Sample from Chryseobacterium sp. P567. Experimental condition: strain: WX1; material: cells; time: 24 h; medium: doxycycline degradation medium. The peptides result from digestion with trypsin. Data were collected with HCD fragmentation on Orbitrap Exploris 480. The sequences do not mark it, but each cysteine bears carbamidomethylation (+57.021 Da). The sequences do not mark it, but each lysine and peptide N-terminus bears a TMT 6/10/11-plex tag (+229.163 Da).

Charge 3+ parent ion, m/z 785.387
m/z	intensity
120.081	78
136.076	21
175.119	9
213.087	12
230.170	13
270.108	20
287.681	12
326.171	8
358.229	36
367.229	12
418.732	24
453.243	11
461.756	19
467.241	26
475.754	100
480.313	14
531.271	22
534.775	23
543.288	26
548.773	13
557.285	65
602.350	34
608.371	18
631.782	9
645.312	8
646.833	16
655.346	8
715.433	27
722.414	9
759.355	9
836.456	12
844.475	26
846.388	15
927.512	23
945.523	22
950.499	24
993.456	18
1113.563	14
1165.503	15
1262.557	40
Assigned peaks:
* 175.119 = y1
* 531.271 = y4
* 645.312 = y5
* 759.355 = y6
* 846.388 = y7
* 993.456 = y8
* 1165.503 = y10
* 1262.557 = y11
* 631.782 = y11^2
* 358.229 = b1
* 602.350 = b3
* 715.433 = b4
* 844.475 = b5
* 945.523 = b6
* 927.512 = b6-18
* 270.108 = int. PGD
* 120.081 = imm. F
* 230.170 = whole tag
Best match: QPFIETFPGDFSNNPMQR
Match confidence: very strong
Alternatives: none
Mods: only the fixed ones
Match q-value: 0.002
Protein: Protein nucleotidyltransferase YdiU (ydiU, A0A411DRP9)
Position in protein: 8-25
Order taken from the database: P2-F3, G9-D10, P15-Q17